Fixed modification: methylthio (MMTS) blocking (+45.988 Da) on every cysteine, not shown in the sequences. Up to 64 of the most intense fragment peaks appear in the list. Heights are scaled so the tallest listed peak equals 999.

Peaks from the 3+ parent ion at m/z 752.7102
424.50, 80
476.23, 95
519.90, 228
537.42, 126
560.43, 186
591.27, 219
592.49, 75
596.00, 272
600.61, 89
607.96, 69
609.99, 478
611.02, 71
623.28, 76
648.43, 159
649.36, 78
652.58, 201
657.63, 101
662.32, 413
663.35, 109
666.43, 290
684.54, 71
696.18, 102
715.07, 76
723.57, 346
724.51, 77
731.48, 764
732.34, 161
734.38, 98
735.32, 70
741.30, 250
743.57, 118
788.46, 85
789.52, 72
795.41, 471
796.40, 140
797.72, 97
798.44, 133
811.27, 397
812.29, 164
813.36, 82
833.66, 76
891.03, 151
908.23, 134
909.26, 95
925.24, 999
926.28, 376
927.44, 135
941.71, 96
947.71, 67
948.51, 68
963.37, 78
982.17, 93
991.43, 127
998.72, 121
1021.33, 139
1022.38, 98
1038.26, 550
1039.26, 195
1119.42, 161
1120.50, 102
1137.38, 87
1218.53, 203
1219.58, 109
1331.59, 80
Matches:
1) FKVSYGLPVGAVINCADNTGGK - 99%
Modifications: only the fixed ones; Formula: C99H158N26O30S2; Intensity explained: 72%; Cleavages seen: 12 of 21; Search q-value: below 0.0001; Protein: Large ribosomal subunit protein uL14 (BEMITA_LOCUS13138, A0A9P0AMC9); Organism: Bemisia tabaci; Observed mass: 2255.109 Da; Order not fixed by the main ion series: F1-V3, S4-L7, P8-V9, G10-A11, G20-K22
Assignments: 925.24 y9, 731.48 y15++, 1038.26 y10, 609.99 b12++, 795.41 b7, 662.32 y7, 811.27 y8, 926.28 y9 iso1, 723.57 b14++, 666.43 b13++, 519.90 y10++, 591.27 y6, 1218.53 b12, 1039.26 y10 iso1, 560.43 b11++ or y11-H2O++, 812.29 y8 iso1, 1119.42 b11 or y11-H2O, 891.03 b17++, 796.40 b7 iso1, 1021.33 y10-NH3, 908.23 y9-NH3, 991.43 b9, 998.72 b19++, 1219.58 b12 iso1, 663.35 y7 iso1, 1022.38 y10-NH3 iso1, 797.72 b15++, 941.71 y19++, 909.26 y9-NH3 iso1, 476.23 y5, 1137.38 y11, 1331.59 b13, 833.66 b16++, 947.71 b18++

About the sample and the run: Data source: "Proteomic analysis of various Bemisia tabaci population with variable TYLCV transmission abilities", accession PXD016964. organism=Bemisia tabaci. Digestion protease: trypsin. Tandem mass spectra were obtained on LTQ Orbitrap Velos. MS2 resolution: low (0.5 m/z tolerance).